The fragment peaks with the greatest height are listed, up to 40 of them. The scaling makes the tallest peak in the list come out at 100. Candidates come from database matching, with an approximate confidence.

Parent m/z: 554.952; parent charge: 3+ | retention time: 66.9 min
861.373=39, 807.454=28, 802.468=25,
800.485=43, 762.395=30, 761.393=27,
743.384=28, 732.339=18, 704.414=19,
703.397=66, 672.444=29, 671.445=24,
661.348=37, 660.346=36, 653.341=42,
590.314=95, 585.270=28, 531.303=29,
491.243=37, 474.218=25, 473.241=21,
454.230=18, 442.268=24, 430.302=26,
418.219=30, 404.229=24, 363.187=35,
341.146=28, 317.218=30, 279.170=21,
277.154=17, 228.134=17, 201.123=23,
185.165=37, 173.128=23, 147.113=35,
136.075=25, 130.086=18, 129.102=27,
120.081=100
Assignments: [(147.113, "y1+ +K"), (363.187, "y3+ +SE"), (491.243, "y4+ +Q"), (590.314, "y5+ +V"), (703.397, "y6+ +L"), (802.468, "y7+ +V"), (454.230, "b4+"), (585.270, "b5+ +M"), (732.339, "b6+ +F"), (861.373, "b7+ +E"), (129.102, "y1-H2O+"), (130.086, "y1-NH3+"), (474.218, "y4-NH3+"), (228.134, "int VQ"), (341.146, "int PNE"), (120.081, "imm(F)")]
Proposed peptide: LPNEMFEVLVQSEK
Estimated confidence: very high
Mods: none; Elemental formula: C74H119N17O24S; Bonds covered: 9 of 13; From protein: Peptidase M3A/M3B catalytic domain-containing protein (PSYICH_LOCUS12174, A0A9P0CY59); Taxon: Psylliodes chrysocephalus

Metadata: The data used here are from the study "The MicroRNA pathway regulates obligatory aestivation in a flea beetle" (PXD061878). Sampled organism(s): Psylliodes chrysocephalus. Proteolysis: trypsin. These are HCD spectra acquired on Q Exactive.